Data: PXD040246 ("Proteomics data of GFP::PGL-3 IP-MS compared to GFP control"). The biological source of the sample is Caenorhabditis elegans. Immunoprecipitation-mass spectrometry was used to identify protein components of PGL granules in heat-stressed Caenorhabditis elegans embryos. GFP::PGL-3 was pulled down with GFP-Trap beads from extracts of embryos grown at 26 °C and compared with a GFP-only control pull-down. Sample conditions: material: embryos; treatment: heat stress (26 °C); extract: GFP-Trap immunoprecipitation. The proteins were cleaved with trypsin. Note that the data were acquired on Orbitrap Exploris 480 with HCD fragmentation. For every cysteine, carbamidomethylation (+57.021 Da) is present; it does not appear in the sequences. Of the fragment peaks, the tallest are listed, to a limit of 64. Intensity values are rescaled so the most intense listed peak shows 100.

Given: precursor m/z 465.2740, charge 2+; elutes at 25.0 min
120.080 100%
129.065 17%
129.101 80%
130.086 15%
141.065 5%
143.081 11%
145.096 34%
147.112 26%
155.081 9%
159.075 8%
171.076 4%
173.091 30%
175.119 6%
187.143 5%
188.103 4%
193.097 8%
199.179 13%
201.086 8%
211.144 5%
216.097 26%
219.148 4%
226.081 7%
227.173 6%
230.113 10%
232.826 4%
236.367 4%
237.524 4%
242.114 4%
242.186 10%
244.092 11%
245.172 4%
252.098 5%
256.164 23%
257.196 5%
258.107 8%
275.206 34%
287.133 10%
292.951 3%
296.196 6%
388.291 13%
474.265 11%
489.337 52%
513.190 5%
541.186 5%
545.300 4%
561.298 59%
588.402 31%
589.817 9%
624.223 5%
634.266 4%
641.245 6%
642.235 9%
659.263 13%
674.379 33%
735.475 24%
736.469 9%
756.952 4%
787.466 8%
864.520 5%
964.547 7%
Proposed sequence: AALLSTPTR (near certain, 99%)
Formula: C40H72N12O13
Monoisotopic mass: 928.5342 Da
Error: -0.8 ppm
Cleavages seen: 5 of 8
From protein: CENP-C-like protein HCP-4 (hcp-4, G5EDA3)
Location: 546-554
Taxon: Caenorhabditis elegans
Observed mass: 928.533 Da
Peak assignments:
m/z 143.08: b2
m/z 175.12: y1
m/z 256.16: b3
m/z 474.27: y4
m/z 561.30: y5
m/z 674.38: y6
m/z 787.47: y7